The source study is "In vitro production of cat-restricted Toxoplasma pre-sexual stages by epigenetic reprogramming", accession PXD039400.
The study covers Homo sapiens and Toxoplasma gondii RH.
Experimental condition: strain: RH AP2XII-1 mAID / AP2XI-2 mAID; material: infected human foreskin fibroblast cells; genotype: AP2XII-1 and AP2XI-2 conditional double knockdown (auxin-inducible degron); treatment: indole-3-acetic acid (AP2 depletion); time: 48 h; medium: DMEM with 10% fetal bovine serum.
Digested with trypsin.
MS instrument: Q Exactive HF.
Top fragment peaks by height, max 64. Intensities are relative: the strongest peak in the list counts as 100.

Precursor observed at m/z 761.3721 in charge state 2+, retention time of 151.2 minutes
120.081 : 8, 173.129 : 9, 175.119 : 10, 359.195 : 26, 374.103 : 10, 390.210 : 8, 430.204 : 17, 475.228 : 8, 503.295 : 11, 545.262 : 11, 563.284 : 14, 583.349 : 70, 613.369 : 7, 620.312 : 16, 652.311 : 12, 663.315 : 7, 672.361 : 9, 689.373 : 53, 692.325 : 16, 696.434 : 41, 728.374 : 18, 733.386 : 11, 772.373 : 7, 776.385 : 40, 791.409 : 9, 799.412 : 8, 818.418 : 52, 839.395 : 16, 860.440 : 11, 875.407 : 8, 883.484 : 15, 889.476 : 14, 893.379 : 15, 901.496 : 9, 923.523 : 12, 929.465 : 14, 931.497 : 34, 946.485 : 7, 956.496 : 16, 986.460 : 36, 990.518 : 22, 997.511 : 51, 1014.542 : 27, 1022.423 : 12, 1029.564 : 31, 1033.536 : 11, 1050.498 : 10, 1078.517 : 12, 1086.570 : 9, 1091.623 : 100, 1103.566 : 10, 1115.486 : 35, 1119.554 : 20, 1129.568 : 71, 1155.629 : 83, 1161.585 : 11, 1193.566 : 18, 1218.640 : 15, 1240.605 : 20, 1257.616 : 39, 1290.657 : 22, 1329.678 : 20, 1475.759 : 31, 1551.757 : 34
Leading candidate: TVQDM[Oxidation]LEWLQSR
Estimated confidence: confident, 99%
Also possible: none
Elemental formula: C65H104N18O22S; Monoisotopic mass: 1520.7293 Da; Precursor mass error: +0.2 ppm; Share of listed intensity explained: 24%; Protein: protein disulfide-isomerase (BN1205_064730, B9PM19); Protein's organism: Toxoplasma gondii; Observed mass: 1520.730 Da; Residues whose order the peaks leave open: T1-Q3, D4-M5, Q10-S11
Fragment assignments: y1 175.119 | y3 390.210 | y4 503.295 | y5 689.373 | y6 818.418 | y7 931.497 | y9 1193.566 | y8-CH4SO 1014.542 | y9-CH4SO 1129.568 | y10-CH4SO 1257.616 | y10-H2O^2 652.311 | a2 173.129